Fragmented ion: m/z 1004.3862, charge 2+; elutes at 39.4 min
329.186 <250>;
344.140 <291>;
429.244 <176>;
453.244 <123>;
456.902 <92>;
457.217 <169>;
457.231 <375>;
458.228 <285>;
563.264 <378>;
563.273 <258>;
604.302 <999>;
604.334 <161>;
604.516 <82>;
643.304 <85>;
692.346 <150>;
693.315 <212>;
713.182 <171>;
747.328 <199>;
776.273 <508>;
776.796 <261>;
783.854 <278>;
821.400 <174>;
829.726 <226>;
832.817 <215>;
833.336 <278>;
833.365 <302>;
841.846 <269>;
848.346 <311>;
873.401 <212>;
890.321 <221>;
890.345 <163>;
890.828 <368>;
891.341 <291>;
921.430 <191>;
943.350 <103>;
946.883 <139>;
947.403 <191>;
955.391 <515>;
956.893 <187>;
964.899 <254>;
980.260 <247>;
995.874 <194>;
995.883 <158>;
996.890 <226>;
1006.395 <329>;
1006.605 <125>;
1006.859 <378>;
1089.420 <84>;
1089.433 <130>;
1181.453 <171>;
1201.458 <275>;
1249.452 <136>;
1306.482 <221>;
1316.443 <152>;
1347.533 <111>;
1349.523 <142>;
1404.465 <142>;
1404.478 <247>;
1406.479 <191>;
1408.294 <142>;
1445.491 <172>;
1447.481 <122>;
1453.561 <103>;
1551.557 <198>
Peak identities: 329.186 = y3-H2O, 344.140 = b3, 457.231 = b4, 458.228 = y4-H2O, 563.264 = y5, 604.302 = b5, 643.304 = b6-H2O, 776.273 = y13++, 832.817 = y14++, 890.321 = y15++, 890.828 = y15++ 13C, 943.350 = b8, 946.883 = y16++, 955.391 = p-H3PO4++, 995.874 = p-NH3++, 1089.433 = b10-H3PO4, 1249.452 = y11-H3PO4, 1306.482 = y12-H3PO4, 1316.443 = b11, 1347.533 = b12-H3PO4, 1404.465 = y12, 1445.491 = b12, 1453.561 = y13-H3PO4, 1551.557 = y13
Suggested sequence: DIDLFGS[+79.9663]DDEEESEEAK (0.95)
Modified residues: phosphorylation on S7 | Formula: C79H119N18O41P | Calculated monoisotopic mass: 2006.7518 Da | Precursor mass error: +3.0 ppm | Share of listed intensity explained: 43% | Bond coverage: 8 of 16 | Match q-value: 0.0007 | Source protein: Elongation factor 1-beta (EEF1B2, P24534) | Position in protein: 100-116

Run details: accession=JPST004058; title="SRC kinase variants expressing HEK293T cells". organism=Homo sapiens. Conditions of this sample: strain: HEK293T; material: cell lysate; extract: TiO2 phosphopeptide enrichment. Peptides were generated by digestion with trypsin.